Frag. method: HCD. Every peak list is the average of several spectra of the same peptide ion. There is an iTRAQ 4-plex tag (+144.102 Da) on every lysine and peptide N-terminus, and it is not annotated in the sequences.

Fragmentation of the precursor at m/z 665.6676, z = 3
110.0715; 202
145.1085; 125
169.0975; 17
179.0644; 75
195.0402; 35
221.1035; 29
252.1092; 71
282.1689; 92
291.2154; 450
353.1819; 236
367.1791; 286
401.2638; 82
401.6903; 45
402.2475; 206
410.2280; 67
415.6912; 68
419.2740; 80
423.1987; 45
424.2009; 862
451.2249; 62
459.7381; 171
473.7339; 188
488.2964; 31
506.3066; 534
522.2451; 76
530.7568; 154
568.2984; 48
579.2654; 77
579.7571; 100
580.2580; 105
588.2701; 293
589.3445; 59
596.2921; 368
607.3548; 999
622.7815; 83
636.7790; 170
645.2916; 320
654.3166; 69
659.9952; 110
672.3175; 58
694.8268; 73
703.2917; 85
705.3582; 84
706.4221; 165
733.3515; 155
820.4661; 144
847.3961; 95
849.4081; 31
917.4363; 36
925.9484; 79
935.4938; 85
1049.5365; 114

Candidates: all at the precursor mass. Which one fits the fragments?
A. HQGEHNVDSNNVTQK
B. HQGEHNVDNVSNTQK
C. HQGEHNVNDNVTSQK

Best fit: C
Per candidate, the matched b and y ions number 11 for A, 13 for B and 20 for C.

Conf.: 0.99
Fragment annotation:
- y4, 607.3548
- b6²⁺, 424.2009
- y3, 506.3066
- y1, 291.2154
- b4, 596.2921
- b10²⁺, 645.2916
- b9²⁺, 588.2701
- b5²⁺, 367.1791
- y2-NH3, 402.2475
- imm(H), 110.0715
- b7²⁺, 473.7339
- y7-NH3²⁺, 459.7381
- b10-NH3²⁺, 636.7790
- y5, 706.4221
- b5, 733.3515
- b8²⁺, 530.7568
- y6, 820.4661
- intact tag, 145.1085
- y8, 1049.5365
- precursor-NH3³⁺, 659.9952
- b9-NH3²⁺ M+1, 580.2580
- b9-NH3²⁺, 579.7571
- b6, 847.3961
- b1, 282.1689
- y7, 935.4938
- a5, 705.3582
- y2-H2O, 401.2638
- y2, 419.2740
- b4-NH3, 579.2654
- b8-NH3²⁺, 522.2451
- b11²⁺, 694.8268
- HN internal, 252.1092
- b6-NH3²⁺, 415.6912
- b2, 410.2280
- y4-H2O, 589.3445
- a4, 568.2984
- y3-H2O, 488.2964